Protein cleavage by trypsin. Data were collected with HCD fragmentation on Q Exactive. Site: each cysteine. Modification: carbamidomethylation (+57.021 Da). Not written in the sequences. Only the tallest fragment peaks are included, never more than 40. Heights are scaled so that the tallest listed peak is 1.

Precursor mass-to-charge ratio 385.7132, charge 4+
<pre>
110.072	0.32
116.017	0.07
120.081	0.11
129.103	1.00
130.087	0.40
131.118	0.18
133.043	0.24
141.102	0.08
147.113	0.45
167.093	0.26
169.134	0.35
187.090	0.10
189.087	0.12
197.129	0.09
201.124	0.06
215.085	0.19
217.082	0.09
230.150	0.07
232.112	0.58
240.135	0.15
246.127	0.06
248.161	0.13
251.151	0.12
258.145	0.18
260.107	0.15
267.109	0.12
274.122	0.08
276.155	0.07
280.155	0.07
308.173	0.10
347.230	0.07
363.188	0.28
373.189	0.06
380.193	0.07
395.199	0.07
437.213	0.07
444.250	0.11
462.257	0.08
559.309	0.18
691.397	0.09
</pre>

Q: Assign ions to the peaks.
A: 147.11 y1 +K; 276.16 y2 +E; 363.19 y3 +S; 462.26 y4 +V; 559.31 y5 +P; 280.16 y5++; 274.12 b2 +LC; 373.19 b3 +V; 129.10 y1-H2O; 130.09 y1-NH3; 258.15 y2-H2O; 444.25 y4-H2O; 246.13 a2; 380.19 internal-LHE; 110.07 immonium H; 133.04 immonium C(cam)

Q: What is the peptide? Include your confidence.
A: LCVLHEKTPVSEK [firm]

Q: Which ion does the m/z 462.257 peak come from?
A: At m/z 462.257 the ion is y4, which denotes the last 4 residues (VSEK), charge 1+.

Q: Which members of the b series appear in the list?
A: b2 and b3.

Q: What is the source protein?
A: Albumin (ALB, P02769), residues 483 to 495.